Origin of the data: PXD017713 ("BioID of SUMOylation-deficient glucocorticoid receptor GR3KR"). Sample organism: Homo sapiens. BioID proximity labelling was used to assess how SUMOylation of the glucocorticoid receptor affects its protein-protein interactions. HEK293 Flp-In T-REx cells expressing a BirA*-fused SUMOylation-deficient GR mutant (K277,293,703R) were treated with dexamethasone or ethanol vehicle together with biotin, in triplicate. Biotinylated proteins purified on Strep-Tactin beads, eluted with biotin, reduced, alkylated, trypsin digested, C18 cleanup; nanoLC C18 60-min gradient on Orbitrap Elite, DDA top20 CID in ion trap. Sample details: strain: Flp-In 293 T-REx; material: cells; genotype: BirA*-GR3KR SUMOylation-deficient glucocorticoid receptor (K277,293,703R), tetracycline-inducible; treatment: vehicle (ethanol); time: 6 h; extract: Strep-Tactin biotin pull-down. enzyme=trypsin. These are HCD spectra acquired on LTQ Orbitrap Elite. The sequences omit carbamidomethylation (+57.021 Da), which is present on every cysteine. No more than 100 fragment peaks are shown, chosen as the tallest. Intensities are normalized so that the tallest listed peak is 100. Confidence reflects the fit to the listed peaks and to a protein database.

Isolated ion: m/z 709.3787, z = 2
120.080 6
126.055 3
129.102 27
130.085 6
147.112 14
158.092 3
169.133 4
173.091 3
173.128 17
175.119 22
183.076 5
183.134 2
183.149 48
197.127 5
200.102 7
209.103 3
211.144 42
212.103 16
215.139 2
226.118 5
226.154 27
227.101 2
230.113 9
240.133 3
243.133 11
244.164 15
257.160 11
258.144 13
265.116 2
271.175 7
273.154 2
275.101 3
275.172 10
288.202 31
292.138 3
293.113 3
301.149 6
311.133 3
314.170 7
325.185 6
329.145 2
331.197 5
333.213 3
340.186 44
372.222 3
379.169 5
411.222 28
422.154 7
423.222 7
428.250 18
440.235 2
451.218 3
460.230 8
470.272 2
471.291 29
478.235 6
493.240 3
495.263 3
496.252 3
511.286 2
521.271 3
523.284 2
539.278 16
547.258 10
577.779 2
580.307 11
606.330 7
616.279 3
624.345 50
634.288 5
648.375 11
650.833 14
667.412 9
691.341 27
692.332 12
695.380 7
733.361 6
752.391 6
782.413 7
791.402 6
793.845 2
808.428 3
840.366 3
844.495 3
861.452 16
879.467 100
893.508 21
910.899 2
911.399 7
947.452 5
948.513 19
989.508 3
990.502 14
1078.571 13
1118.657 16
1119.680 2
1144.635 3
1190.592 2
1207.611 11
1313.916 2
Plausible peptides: {"PLEAQPSAPGHSVK": "99%"}
PTMs: none; Calculated mass: 1416.7361 Da; Precursor error: +4.7 ppm; Bond coverage: 10 of 13; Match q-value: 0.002; Source protein: Myocardin-related transcription factor B (MRTFB, Q9ULH7); Protein positions: 602-615; Protein's organism: Homo sapiens; Observed mass: 1416.743 Da; Order not shown by the fragments: P1-L2, P9-G10, S12-V13
Peaks accounted for: 129.102: y1-H2O, 130.085: y1-NH3, 147.112: y1, 183.149: a2, 200.102: internal AQ, 211.144: b2, 215.139: internal LE-CO, 226.118: internal QP, 243.133: internal LE, 292.138: internal PGH, 311.133: internal EAQ-H2O, 314.170: internal LEA, 329.145: internal EAQ, 333.213: y3, 340.186: b3, 379.169: internal PGHS, 411.222: b4, 440.235: y9^2, 470.272: y4, 495.263: y10-H2O^2, 511.286: a5, 521.271: b5-H2O, 539.278: b5, 547.258: internal PSAPGH, 577.779: b12-H2O^2, 606.330: y6-H2O, 624.345: y6, 695.380: y7, 782.413: y8, 861.452: y9-H2O, 879.467: y9, 989.508: y10-H2O, 990.502: y10-NH3, 1078.571: y11, 1207.611: y12